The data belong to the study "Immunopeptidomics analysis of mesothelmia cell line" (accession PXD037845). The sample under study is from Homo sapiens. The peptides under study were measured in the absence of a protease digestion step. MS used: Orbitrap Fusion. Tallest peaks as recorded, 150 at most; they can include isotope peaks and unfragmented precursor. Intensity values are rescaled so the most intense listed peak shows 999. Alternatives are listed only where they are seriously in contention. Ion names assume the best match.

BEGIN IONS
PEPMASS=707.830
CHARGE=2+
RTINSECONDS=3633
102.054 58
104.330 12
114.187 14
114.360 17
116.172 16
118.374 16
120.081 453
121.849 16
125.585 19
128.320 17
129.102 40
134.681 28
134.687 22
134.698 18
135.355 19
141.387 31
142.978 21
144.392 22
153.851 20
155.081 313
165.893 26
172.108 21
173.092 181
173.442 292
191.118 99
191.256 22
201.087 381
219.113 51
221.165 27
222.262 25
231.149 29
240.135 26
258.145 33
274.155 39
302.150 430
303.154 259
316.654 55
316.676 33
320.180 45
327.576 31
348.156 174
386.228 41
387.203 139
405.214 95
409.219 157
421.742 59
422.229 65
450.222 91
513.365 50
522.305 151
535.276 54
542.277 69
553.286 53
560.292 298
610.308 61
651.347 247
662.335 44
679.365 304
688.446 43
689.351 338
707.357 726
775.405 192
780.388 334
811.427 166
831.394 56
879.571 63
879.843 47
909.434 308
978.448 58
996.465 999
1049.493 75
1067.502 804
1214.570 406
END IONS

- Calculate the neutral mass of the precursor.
  By the relation M = (m/z − 1.00728) × 2, M is 1413.645 Da.

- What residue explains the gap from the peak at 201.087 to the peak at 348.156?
  gap=147.069; residue=phenylalanine (F); residue mass=147.068

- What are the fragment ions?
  [(409.219, "y3"), (522.305, "y4"), (651.347, "y5"), (780.388, "y6"), (909.434, "y7"), (996.465, "y8"), (1067.502, "y9"), (1214.570, "y10"), (201.087, "b2"), (348.156, "b3"), (978.448, "y8-H2O"), (1049.493, "y9-H2O"), (173.092, "a2"), (191.118, "int FA-CO"), (219.113, "int FA"), (102.054, "imm(E)"), (120.081, "imm(F)")]

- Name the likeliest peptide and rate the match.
    AEFASEEEISRF 99%

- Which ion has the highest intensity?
  You are looking at y8 at m/z 996.465, which corresponds to the last 8 residues (SEEEISRF), charge 1+.

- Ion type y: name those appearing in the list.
  y3, y4, y5, y6, y7, y8, y9 and y10.